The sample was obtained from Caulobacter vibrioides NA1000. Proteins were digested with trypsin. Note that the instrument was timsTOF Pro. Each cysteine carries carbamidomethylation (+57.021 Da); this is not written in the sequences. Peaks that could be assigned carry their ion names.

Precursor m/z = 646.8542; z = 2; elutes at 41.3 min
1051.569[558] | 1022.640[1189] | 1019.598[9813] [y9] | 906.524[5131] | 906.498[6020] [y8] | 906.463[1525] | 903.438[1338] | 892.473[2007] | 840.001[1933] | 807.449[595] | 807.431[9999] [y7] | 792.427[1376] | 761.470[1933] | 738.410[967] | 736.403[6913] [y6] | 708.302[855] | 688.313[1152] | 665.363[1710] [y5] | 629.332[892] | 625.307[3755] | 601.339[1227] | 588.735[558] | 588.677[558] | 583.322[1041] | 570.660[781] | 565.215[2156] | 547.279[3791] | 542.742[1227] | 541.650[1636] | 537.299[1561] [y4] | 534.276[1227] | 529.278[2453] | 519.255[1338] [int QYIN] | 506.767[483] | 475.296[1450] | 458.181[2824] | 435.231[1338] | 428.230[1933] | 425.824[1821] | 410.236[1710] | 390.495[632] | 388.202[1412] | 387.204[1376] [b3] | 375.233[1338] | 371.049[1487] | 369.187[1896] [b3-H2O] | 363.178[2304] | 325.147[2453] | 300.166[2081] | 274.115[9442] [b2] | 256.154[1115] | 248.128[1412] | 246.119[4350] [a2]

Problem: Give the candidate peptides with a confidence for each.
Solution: SWLVAAQYINK
Posterior probability: 0.99

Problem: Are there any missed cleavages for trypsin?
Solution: None.

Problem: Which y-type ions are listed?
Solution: y4, y5, y6, y7, y8 and y9.